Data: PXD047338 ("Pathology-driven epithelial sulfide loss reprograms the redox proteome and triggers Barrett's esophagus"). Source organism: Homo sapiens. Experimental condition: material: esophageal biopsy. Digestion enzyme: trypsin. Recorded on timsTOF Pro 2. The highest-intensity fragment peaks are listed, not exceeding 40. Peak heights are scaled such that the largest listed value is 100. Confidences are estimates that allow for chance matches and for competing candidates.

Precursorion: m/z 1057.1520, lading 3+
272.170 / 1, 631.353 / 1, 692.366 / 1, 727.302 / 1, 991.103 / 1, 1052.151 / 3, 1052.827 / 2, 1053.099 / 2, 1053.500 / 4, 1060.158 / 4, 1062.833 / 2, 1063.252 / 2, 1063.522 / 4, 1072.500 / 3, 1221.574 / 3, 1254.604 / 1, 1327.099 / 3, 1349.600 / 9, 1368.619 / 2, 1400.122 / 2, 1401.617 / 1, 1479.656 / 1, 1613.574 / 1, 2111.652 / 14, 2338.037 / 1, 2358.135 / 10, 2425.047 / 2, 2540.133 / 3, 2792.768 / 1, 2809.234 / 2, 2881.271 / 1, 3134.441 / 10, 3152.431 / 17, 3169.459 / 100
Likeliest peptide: VLSAM[Oxidation]INSNDDNGVLAGNW[Oxidation]SGTYTGGRDPR
Chance of being right: 0.30
Competing matches: none
Measured neutral mass: 3168.434 Da
Peak identities:
272.17: y2
1368.62: y12
2338.04: y22
2425.05: y23
1400.12: y26++
631.35: b6
2881.27: b28-NH3
3169.46: prec